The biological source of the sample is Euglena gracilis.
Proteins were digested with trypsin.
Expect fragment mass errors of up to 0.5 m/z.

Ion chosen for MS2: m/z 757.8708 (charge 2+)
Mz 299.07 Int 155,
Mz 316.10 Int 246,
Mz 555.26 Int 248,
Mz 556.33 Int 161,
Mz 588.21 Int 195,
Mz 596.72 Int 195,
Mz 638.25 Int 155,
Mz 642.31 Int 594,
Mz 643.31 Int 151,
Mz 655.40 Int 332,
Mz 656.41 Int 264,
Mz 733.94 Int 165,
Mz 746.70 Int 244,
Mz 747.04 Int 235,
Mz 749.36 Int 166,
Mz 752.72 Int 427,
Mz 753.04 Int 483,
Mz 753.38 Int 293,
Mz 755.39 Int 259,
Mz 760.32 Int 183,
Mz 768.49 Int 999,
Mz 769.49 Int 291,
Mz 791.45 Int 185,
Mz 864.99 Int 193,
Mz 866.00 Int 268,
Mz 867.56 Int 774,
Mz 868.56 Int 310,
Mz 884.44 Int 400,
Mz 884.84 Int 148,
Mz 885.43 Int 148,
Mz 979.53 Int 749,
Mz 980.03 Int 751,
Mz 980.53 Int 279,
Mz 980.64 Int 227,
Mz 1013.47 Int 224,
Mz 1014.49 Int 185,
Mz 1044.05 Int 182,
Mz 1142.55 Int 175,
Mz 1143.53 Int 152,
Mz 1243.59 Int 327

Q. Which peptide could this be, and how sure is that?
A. TGITEEEISGFFGK
Confidence: 0.99

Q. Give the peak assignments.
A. y5 at 555.26, y6 at 642.31, y6+i at 643.31, y7 at 755.39, b7 at 760.32, y8 at 884.44, y9 at 1013.47, y10 at 1142.55, y10+i at 1143.53, y11 at 1243.59

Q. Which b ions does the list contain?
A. b7.

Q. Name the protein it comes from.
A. Polyadenylate-binding protein (PABP1A, A0AA51UB21), residues 198 to 211.